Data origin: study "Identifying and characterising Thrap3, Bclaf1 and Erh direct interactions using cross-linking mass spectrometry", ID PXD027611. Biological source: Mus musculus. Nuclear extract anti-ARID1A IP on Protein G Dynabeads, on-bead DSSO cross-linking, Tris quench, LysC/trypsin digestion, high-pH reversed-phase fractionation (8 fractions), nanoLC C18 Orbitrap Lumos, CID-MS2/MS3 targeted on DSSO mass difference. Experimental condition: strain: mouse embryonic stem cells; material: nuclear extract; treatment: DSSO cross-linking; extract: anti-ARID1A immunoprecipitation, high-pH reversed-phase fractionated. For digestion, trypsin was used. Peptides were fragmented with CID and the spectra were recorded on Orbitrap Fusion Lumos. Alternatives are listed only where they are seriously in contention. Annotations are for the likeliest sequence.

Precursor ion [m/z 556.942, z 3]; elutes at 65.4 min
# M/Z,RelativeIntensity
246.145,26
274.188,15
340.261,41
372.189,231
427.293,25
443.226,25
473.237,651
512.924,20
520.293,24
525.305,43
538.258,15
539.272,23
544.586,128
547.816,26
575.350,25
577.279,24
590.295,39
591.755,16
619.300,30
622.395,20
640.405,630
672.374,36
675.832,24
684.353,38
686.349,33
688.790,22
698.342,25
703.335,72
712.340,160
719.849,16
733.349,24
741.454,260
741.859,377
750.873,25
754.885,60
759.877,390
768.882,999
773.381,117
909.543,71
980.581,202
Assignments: y2 246.145, y9++ 577.279, y11++ 698.342, y12++ 741.859, b11++ 619.300, b12++ 712.340, b13++ 768.882, y12-NH3++ 733.349, b12-H2O++ 703.335, b13-H2O++ 759.877
Candidate: SVSELPIMHQDWLN
Posterior probability: 70%
Precursor neutral mass: 1667.804 Da